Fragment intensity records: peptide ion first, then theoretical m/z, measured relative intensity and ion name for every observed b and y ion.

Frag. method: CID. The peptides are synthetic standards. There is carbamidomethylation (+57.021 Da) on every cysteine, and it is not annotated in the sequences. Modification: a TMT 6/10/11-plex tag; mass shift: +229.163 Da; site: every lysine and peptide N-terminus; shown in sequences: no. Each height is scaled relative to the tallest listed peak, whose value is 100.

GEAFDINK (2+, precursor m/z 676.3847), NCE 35
287.192 4 b(1)
376.276 15 y(1)
416.234 23 b(2)
487.271 15 b(3)
490.319 18 y(2)
533.293 1 y(7)(2+)
603.403 95 y(3)
634.340 16 b(4)
718.430 17 y(4)
749.367 100 b(5)
862.451 11 b(6)
865.498 15 y(5)
936.535 20 y(6)
976.494 10 b(7)
1065.578 3 y(7)

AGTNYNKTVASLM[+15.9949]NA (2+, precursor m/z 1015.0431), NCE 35
301.207 4 b(1)
351.133 3 y(3)
358.229 2 b(2)
459.276 4 b(3)
464.217 2 y(4)
551.249 2 y(5)
573.319 9 b(4)
590.334 3 y(9)(2+)
604.345 12 b(7)(2+)
622.286 6 y(6)
647.355 2 y(10)(2+)
654.869 21 b(8)(2+)
704.403 50 b(9)(2+)
721.355 3 y(7)
728.887 29 y(11)(2+)
736.383 9 b(5)
739.922 93 b(10)(2+)
783.438 83 b(11)(2+)
785.908 8 y(12)(2+)
822.403 9 y(8)
836.432 3 y(13)(2+)
839.980 100 b(12)(2+)
850.426 13 b(6)
864.943 2 y(14)(2+)
913.498 36 b(13)(2+)
970.519 87 b(14)(2+)
1179.661 8 y(9)
1207.684 14 b(7)
1293.703 6 y(10)
1308.731 9 b(8)
1407.800 24 b(9)
1456.767 3 y(11)
1478.837 21 b(10)
1565.869 7 b(11)
1570.810 2 y(12)
1678.953 4 b(12)
1728.879 3 y(14)

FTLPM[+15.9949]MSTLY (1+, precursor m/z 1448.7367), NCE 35
478.286 10 b(2)
591.370 39 b(3)
688.423 2 b(4)
835.459 4 b(5)
858.374 24 y(7)
966.499 13 b(6)
971.458 5 y(8)
1053.531 19 b(7)
1072.505 9 y(9)
1154.579 40 b(8)
1267.663 100 b(9)

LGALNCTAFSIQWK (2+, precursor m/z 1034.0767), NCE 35
343.254 26 b(1)
376.276 70 y(1)
400.276 30 b(2)
471.313 63 b(3)
562.355 100 y(2)
584.397 44 b(4)
690.414 78 y(3)
698.440 56 b(5)
798.924 7 y(11)(2+)
803.498 37 y(4)
858.471 41 b(6)
890.530 78 y(5)
959.518 67 b(7)
1037.598 7 y(6)
1108.635 37 y(7)
1177.624 70 b(9)
1209.683 33 y(8)
1264.656 48 b(10)
1369.714 33 y(9)
1377.740 33 b(11)
1483.756 33 y(10)
1505.798 44 b(12)
1596.841 22 y(11)
1667.878 7 y(12)
1691.878 22 b(13)
1724.899 26 y(13)